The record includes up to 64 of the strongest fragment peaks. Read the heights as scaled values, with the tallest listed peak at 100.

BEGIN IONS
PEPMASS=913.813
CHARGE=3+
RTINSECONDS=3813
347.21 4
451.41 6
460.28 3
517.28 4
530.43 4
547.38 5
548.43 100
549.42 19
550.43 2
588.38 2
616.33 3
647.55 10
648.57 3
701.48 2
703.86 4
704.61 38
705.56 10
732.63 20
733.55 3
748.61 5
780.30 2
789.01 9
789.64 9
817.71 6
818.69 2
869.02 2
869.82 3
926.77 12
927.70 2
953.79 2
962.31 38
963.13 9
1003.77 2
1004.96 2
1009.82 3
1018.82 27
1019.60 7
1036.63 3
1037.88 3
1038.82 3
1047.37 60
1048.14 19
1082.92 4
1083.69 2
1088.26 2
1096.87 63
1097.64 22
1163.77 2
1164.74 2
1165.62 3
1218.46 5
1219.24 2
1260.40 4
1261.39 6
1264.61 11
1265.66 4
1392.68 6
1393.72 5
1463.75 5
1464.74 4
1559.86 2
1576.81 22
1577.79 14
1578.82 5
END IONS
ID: (itraq8)-NSEIC(cam)QEVQAIC(cam)DALGVPK(itraq8)
Posterior probability: 0.99
Modified residues: an iTRAQ 8-plex tag on the N-terminus, carbamidomethylation on C5, carbamidomethylation on C12 and an iTRAQ 8-plex tag on K19 | Elemental formula: C102[13C]14H195N31[15N]2O38S2 | Theoretical neutral mass: 2738.4193 Da | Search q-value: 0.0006 | Observed mass: 2738.417 Da | Order not fixed by the main ion series: N1-I4, C5-Q6
Fragment ions: 451.41 [y1]; 530.43 [y2-H2O]; 548.43 [y2]; 549.42 [y2 isotope]; 647.55 [y3]; 648.57 [y3 isotope]; 704.61 [y4]; 705.56 [y4 isotope]; 732.63 [b10²⁺]; 748.61 [b4]; 789.01 [b11²⁺]; 817.71 [y5]; 818.69 [y5 isotope]; 926.77 [b13²⁺]; 962.31 [b14²⁺]; 1003.77 [y7]; 1018.82 [b15²⁺]; 1036.63 [b6]; 1047.37 [b16²⁺]; 1096.87 [b17²⁺]; 1163.77 [y8]; 1165.62 [b7]; 1264.61 [b8]; 1265.66 [b8 isotope]; 1392.68 [b9]; 1393.72 [b9 isotope]; 1463.75 [b10]; 1464.74 [b10 isotope]; 1559.86 [b11-NH3]; 1576.81 [b11]; 1577.79 [b11 isotope]

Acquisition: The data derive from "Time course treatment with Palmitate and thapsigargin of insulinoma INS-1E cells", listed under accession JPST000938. Sample: Rattus rattus. Recorded for this sample: material: INS-1E insulinoma cells; strain: INS-1E. The proteins had been digested by trypsin. Instrument: LTQ Orbitrap Velos; fragmentation: CID. The fragment scans are low resolution (about ±0.5 m/z).